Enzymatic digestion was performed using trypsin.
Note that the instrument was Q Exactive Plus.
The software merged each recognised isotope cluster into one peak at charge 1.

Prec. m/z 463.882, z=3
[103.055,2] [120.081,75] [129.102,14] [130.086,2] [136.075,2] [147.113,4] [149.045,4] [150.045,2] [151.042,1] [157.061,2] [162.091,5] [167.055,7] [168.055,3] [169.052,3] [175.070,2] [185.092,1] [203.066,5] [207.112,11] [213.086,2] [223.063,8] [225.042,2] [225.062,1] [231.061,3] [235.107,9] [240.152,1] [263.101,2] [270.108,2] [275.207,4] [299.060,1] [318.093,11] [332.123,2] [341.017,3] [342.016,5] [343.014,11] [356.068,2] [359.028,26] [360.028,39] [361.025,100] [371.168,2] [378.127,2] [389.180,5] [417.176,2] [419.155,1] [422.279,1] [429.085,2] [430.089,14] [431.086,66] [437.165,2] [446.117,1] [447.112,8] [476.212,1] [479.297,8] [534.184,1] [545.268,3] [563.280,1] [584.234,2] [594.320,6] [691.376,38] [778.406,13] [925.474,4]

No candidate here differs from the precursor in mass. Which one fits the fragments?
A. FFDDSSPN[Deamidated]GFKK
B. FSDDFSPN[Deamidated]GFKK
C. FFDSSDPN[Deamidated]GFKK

FSDDFSPN[Deamidated]GFKK, choice B.

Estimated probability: 99%
Explained peaks: 120.081 is F immonium; 129.102 is y1-H2O; 130.086 is y1-NH3; 147.113 is y1; 207.112 is a2; 235.107 is b2; 240.152 is y4++; 270.108 is internal PN[Deamidated]G; 275.207 is y2; 318.093 is internal SDD; 332.123 is b3-H2O; 378.127 is internal DDF; 417.176 is internal PN[Deamidated]GF; 422.279 is y3; 479.297 is y4; 545.268 is internal PN[Deamidated]GFK; 594.320 is y5; 691.376 is y6; 778.406 is y7; 925.474 is y8